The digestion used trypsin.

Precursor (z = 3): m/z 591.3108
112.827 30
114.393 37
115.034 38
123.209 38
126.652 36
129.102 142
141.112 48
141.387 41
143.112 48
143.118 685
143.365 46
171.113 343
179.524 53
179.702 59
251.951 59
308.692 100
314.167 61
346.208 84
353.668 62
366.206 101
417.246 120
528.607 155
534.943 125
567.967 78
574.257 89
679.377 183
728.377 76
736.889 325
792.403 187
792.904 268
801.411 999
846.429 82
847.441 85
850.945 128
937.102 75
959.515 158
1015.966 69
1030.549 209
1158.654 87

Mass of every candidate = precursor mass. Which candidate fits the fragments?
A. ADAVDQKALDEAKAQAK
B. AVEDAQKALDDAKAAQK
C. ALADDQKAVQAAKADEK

AVEDAQKALDDAKAAQK, labeled B. b and y ions matched: 4 for A, 13 for B and 4 for C.

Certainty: near certain
Labelled peaks: {"y1-H2O": 129.102, "a2": 143.118, "b2": 171.113, "y6++": 308.692, "y3": 346.208, "y7++": 366.206, "y4": 417.246, "y13++": 679.377, "y14-NH3++": 728.377, "y14++": 736.889, "y15-H2O++": 792.403, "y15-NH3++": 792.904, "y15++": 801.411, "y8": 846.429, "y16++": 850.945, "y9": 959.515, "y10": 1030.549, "y11": 1158.654}